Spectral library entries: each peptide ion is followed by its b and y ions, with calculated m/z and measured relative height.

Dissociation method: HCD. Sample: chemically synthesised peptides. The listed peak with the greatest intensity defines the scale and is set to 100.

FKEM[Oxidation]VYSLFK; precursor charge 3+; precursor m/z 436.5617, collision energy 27
147.113[23] y1, 203.110[1] b3(2+), 204.136[1] y3(2+), 247.652[2] y4(2+), 276.171[15] b2, 276.628[13] b4(2+), 294.181[54] y2, 326.162[7] b5(2+),
329.184[6] y5(2+), 378.718[1] y6(2+), 407.265[17] y3, 407.694[1] b6(2+), 451.210[2] b7(2+), 452.236[1] y7(2+), 494.297[100] y4, 507.752[1] b8(2+),
516.757[1] y8(2+), 552.249[25] b4, 580.805[37] y9(2+), 651.317[29] b5, 657.361[46] y5, 756.429[6] y6, 814.380[1] b6, 901.412[2] b7,
903.464[1] y7, 1014.496[2] b8, 1032.507[1] y8

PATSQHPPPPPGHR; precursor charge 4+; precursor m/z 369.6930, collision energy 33
169.097[22] b2, 175.119[35] y1, 233.630[8] y4(2+), 270.145[22] b3, 282.156[9] y5(2+), 311.651[34] b6(2+), 312.178[5] y2, 330.682[14] y6(2+),
331.179[5] y9(3+), 360.177[64] b7(2+), 369.199[52] y3, 379.209[6] y7(2+), 408.704[27] b8(2+), 466.252[100] y4, 485.235[7] b5, 563.305[23] y5,
622.294[42] b6, 660.358[10] y6, 719.347[6] b7, 757.410[5] y7, 854.463[5] y8

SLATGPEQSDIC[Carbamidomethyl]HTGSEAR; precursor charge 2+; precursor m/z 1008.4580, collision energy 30
175.119[20] y1, 201.123[68] b2, 246.156[44] y2, 272.160[34] b3, 373.208[6] b4, 375.199[16] y3, 462.231[9] y4, 519.252[70] y5,
620.300[68] y6, 680.799[7] y12(2+), 757.359[58] y7, 793.847[85] y14(2+), 822.358[100] y15(2+), 872.881[90] y16(2+), 908.400[82] y17(2+), 917.389[80] y8,
986.443[8] b10, 1030.474[56] y9, 1145.500[40] y10, 1232.532[79] y11, 1360.591[26] y12, 1586.686[27] y14, 1643.708[23] y15

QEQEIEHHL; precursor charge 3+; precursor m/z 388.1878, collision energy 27
132.102[21] y1, 203.614[5] y3(2+), 258.108[33] b2, 269.161[100] y2, 324.677[27] y5(2+), 406.220[74] y3, 515.210[9] b4, 535.262[81] y4,
648.346[26] y5, 777.389[7] y6

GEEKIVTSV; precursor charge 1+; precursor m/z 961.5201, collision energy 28
187.071[4] b2, 306.166[3] y3, 316.114[11] b3, 444.209[28] b4, 557.293[100] b5, 646.413[6] y6, 656.361[94] b6, 757.409[35] b7,
775.456[8] y7, 844.441[24] b8

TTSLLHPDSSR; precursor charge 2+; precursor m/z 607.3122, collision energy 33
175.119[14] y1, 203.103[9] b2, 290.135[8] b3, 349.183[28] y3, 349.664[20] y6(2+), 403.219[9] b4, 406.206[3] y7(2+), 462.749[3] y8(2+),
464.210[7] y4, 506.265[17] y9(2+), 516.303[2] b5, 556.788[7] y10(2+), 561.263[100] y5, 653.362[10] b6, 698.322[62] y6, 811.406[31] y7,
924.490[9] y8, 1011.522[19] y9

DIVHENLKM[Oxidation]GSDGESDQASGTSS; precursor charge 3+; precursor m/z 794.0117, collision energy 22
106.050[10] y1, 193.082[88] y2, 229.118[8] b2, 294.130[13] y3, 328.187[4] b3, 351.151[13] y4, 438.183[31] y5, 465.246[8] b4,
509.220[14] y6, 548.776[3] b9(2+), 594.288[6] b5, 620.803[5] b11(2+), 637.279[3] y7, 678.317[15] b12(2+), 708.331[9] b6, 771.349[30] b14(2+),
814.865[11] b15(2+), 821.415[22] b7, 839.338[3] y9, 872.378[25] b16(2+), 936.407[43] b17(2+), 971.926[100] b18(2+), 1015.442[52] b19(2+), 1026.924[4] y20(2+),
1043.953[41] b20(2+), 1076.458[7] y21(2+), 1094.477[54] b21(2+), 1137.993[8] b22(2+)

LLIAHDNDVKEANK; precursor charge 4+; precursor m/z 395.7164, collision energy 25
147.113[18] y1, 227.175[33] b2, 261.156[5] y2, 295.169[15] y5(2+), 332.193[8] y3, 332.195[8] b6(2+), 344.703[90] y6(2+), 389.216[2] b7(2+),
390.523[37] y10(3+), 414.202[28] y11(3+), 446.730[2] b8(2+), 451.897[84] y12(3+), 459.238[5] y8(2+), 461.235[35] y4, 489.591[68] y13(3+), 516.751[13] y9(2+),
585.281[45] y10(2+), 589.330[24] y5, 620.799[100] y11(2+), 677.341[8] y12(2+), 688.399[2] y6, 892.452[3] b8, 917.469[3] y8, 1032.496[7] y9

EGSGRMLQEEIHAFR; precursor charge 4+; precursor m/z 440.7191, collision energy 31
175.119[19] y1, 187.071[1] b2, 258.142[1] y6(3+), 265.645[72] y4(2+), 322.187[51] y2, 366.179[1] b7(2+), 386.709[10] y6(2+), 393.224[85] y3,
430.208[1] b8(2+), 451.230[25] y7(2+), 477.250[4] y11(3+), 494.729[2] b9(2+), 496.258[28] y12(3+), 515.259[9] y8(2+), 525.268[24] y13(3+), 530.283[100] y4,
544.275[19] y14(3+), 571.801[6] y9(2+), 637.322[2] y10(2+), 643.367[28] y5, 731.350[3] b7, 743.883[1] y12(2+), 772.410[20] y6, 859.409[2] b8,
901.453[13] y7, 988.452[3] b9, 1029.511[1] y8

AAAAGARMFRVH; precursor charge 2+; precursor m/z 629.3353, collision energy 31
143.081[18] b2, 156.077[82] y1, 214.119[35] b3, 255.145[23] y2, 285.156[7] b4, 285.161[7] b7(2+), 502.266[100] b10(2+), 551.801[31] b11(2+),
558.315[12] y4, 569.315[10] b7, 689.355[18] y5

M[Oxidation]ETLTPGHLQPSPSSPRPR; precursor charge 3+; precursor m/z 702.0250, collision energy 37
175.119[9] y1, 272.172[12] y2, 277.085[38] b2, 378.133[20] b3, 398.725[11] y7(2+), 442.241[4] y8(2+), 490.767[23] y9(2+), 525.326[5] y4,
554.797[7] y10(2+), 611.339[14] y11(2+), 612.358[2] y5, 679.868[8] y12(2+), 708.379[12] y13(2+), 756.905[100] y14(2+), 796.442[14] y7, 807.429[24] y15(2+),
863.971[19] y16(2+), 883.474[4] y8, 914.495[27] y17(2+), 979.016[4] y18(2+), 980.527[45] y9, 1108.586[12] y10, 1221.670[4] y11

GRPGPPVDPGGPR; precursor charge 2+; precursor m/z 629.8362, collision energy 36
175.119[3] y1, 214.130[9] b2, 368.204[2] b4, 446.238[7] y9(2+), 465.257[1] b5, 483.267[100] y5, 523.275[1] y11(2+), 776.405[61] b8,
794.416[4] y8, 891.468[2] y9, 930.479[1] b10, 948.490[1] y10, 987.501[1] b11, 1045.542[7] y11

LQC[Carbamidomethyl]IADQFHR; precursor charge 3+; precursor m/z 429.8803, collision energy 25
156.593[2] y2(2+), 175.119[17] y1, 230.127[2] y3(2+), 242.150[38] b2, 294.156[4] y4(2+), 312.178[18] y2, 351.670[7] y5(2+), 387.188[24] y6(2+),
402.181[11] b3, 443.730[22] y7(2+), 459.246[23] y3, 523.745[100] y8(2+), 586.302[2] b5, 587.305[23] y4, 587.775[15] y9(2+), 701.329[2] b6,
702.332[25] y5, 773.369[69] y6, 829.387[1] b7, 886.453[8] y7, 1046.484[1] y8

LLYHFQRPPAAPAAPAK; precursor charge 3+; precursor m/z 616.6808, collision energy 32
147.113[49] y1, 218.150[15] y2, 227.175[33] b2, 277.668[3] y6(2+), 315.203[74] y3, 386.240[9] y4, 390.239[2] b3, 445.758[5] y10(2+),
479.767[10] b7(2+), 523.809[8] y11(2+), 527.298[12] b4, 528.293[7] b8(2+), 554.330[17] y6, 587.838[25] y12(2+), 612.338[8] b10(2+), 625.367[5] y7,
647.856[33] b11(2+), 661.372[100] y13(2+), 674.366[10] b5, 696.383[7] b12(2+), 696.404[7] y8, 729.902[55] y14(2+), 731.901[39] b13(2+), 767.420[55] b14(2+),
793.457[3] y9, 811.434[54] y15(2+), 815.946[3] b15(2+), 851.465[9] b16(2+), 867.976[5] y16(2+), 890.509[11] y10, 958.526[6] b7, 1294.705[6] b11,
1321.738[2] y13, 1533.833[2] b14